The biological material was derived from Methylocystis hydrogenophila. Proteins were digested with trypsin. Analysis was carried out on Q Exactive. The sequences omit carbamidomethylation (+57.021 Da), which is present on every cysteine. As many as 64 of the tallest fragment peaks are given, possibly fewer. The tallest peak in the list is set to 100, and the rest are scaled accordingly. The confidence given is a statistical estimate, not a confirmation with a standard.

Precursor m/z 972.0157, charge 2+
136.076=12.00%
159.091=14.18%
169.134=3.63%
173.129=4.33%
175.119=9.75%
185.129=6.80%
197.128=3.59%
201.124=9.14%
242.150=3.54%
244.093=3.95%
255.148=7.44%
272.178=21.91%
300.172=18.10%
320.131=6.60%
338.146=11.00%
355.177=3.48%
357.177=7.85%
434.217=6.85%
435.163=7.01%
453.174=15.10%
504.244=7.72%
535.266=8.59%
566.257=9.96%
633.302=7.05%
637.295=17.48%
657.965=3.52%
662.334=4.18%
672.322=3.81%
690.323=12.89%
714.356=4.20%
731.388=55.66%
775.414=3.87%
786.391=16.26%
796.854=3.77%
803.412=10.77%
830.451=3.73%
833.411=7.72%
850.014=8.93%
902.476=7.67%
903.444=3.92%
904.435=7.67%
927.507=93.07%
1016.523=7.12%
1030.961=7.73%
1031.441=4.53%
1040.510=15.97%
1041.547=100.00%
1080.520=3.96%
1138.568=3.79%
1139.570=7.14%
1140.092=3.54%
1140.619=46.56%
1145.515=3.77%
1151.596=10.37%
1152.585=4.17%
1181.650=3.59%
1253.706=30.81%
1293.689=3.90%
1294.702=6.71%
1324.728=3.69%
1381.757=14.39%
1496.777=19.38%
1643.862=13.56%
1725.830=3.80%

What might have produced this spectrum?
WLFDGALVNPVPVTVCR
Confidence: 99%

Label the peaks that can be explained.
immonium W 159.091, int(PV-CO) 169.134, int(VT-CO) 173.129, y1 175.119, int(AL) 185.129, int(PV) 197.128, int(VT) 201.124, int(GAL) 242.150, int(DGA) 244.093, a2 272.178, b2 300.172, int(DGAL) 357.177, y3 434.217, y4 535.266, a6 662.334, b6-H2O 672.322, b6 690.323, y6-NH3 714.356, y6 731.388, a7 775.414, b7 803.412, y7 830.451, b8 902.476, y8 927.507, b9 1016.523, y9 1041.547, y10 1140.619, y11 1253.706, y12 1324.728, y13 1381.757, y14 1496.777, y15 1643.862
Probably co-isolated: EAHDIAPVPWAGAAMLEHLAAQGDWQK (3+), giving b3 338.146, b4 453.174, b5 566.257, y5 633.302, b6 637.295, b8 833.411, y16 1725.830